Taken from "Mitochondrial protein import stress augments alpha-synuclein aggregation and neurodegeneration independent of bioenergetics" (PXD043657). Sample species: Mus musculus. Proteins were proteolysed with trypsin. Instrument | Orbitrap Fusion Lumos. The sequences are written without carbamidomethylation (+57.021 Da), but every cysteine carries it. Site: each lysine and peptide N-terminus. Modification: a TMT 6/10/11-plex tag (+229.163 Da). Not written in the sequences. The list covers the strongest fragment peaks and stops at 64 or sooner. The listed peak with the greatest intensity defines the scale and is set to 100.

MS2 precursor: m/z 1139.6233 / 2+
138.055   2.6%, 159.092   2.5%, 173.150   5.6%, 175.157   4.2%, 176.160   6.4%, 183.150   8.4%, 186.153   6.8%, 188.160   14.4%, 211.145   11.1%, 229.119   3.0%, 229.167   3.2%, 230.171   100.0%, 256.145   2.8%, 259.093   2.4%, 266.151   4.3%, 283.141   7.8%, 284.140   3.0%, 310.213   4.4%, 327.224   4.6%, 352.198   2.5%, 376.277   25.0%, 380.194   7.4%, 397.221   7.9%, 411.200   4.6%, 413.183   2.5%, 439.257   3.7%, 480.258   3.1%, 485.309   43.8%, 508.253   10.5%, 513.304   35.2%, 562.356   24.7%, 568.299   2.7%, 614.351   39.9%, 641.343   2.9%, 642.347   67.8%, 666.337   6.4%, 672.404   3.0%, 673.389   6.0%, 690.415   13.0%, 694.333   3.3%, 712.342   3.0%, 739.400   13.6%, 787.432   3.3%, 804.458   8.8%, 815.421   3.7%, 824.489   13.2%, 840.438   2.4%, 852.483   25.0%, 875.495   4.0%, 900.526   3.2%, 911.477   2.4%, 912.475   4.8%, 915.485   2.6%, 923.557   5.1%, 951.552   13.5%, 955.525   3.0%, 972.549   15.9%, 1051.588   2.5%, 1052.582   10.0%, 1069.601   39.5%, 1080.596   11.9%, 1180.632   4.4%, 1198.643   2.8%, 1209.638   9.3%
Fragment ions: y1 376.28 | y2 562.36 | y3 690.42 | y4 804.46 | y5 875.50 | y6 972.55 | y7 1069.60 | y8 1198.64 | b1 327.22 | b2 513.30 | b3 642.35 | b4 739.40 | b5 852.48 | b6 951.55 | b7 1080.60 | b8 1209.64 | y3-18 672.40 | y3-17 673.39 | y4-17 787.43 | y6-17 955.53 | y7-17 1052.58 | y8-18 1180.63 | a2 485.31 | a3 614.35 | a5 824.49 | a6 923.56 | internal PL-28 183.15 | internal PL 211.15 | internal VE 229.12 | internal EE 259.09 | internal PPA 266.15 | internal PAN 283.14 | internal PLV 310.21 | internal PPAN 380.19 | internal PANQ 411.20 | internal WEP 413.18 | internal EPLV 439.26 | internal PPANQ 508.25 | internal PLVEE 568.30 | internal PPANQW 694.33 | immonium W 159.09 | cleaved tag 230.17
Potential peptides:
- PWEPLVEEPPANQWK (near certain)
Modified residues: only the fixed ones
Calculated monoisotopic mass: 2277.2199 Da
Explained intensity: 87%
Backbone bonds with an ion: 14 of 14
Source protein: NADH dehydrogenase [ubiquinone] 1 alpha subcomplex subunit 5 (Ndufa5, Q9CPP6)
Position in protein: 99-113
Taxon: Mus musculus